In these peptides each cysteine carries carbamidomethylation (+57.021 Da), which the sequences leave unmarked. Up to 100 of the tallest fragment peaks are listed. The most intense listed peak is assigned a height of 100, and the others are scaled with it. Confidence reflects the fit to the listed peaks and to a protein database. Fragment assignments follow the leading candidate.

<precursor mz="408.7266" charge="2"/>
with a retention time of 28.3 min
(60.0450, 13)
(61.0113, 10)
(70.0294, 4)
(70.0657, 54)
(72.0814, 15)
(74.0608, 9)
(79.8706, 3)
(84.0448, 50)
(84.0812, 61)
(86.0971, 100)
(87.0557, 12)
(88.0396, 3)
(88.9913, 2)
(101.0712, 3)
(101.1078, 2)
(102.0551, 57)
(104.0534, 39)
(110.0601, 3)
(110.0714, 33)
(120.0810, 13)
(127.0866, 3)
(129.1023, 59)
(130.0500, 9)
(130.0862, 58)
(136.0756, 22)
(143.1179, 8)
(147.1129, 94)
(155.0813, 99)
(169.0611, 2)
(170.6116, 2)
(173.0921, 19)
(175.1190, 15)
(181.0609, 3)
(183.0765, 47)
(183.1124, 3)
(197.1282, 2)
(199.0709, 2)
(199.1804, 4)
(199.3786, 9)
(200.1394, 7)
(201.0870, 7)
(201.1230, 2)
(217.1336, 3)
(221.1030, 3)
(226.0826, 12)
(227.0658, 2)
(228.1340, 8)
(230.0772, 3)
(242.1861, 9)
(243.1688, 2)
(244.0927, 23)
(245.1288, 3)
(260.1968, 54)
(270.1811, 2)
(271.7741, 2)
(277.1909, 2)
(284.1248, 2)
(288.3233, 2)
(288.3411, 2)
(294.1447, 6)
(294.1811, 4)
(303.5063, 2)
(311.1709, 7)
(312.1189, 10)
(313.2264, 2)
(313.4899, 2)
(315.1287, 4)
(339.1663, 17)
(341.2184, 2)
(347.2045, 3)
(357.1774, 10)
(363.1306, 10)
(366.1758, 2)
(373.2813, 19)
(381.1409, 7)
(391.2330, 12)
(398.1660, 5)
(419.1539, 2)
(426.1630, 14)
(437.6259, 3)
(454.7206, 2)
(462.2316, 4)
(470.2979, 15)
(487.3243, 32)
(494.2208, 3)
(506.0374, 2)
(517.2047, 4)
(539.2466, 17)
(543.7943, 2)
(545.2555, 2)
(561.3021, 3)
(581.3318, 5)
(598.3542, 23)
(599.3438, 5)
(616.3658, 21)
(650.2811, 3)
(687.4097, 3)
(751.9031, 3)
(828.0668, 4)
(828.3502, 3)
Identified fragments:
- 147.11: y1 +K
- 260.20: y2 +L
- 373.28: y3 +L
- 487.32: y4 +N
- 616.37: y5 +E
- 687.41: y6 +A
- 201.09: b2 +EA
- 129.10: y1-H2O
- 130.09: y1-NH3
- 242.19: y2-H2O
- 243.17: y2-NH3
- 470.30: y4-NH3
- 598.35: y5-H2O
- 599.34: y5-NH3
- 183.08: b2-H2O
- 312.12: b3-H2O
- 426.16: b4-H2O
- 539.25: b5-H2O
- 102.06: a1
- 173.09: a2
- 200.14: internal NL-CO
- 226.08: internal EN-H2O
- 228.13: internal NL
- 244.09: internal EN
- 315.13: internal AEN
- 339.17: internal ENL-H2O
- 341.22: internal NLL
- 357.18: internal ENL
- 84.04: immonium E-H2O
- 84.08: immonium K-NH3
- 86.10: immonium L/I
- 87.06: immonium N
- 101.11: immonium K
Interpretation: EAENLLK - 0.99
PTMs: none | Formula: C35H61N9O13 | Theoretical neutral mass: 815.4389 Da | Mass error: -0.3 ppm | Explained intensity: 63% | Bonds covered: 6 of 6 | Precursor neutral mass: 815.439 Da

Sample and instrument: The sample analysed here came from Schistosoma mansoni. Conditions of this sample: material: esophageal fragment; time: adult, 45 days after mouse infection. The peptides come from proteins digested with trypsin.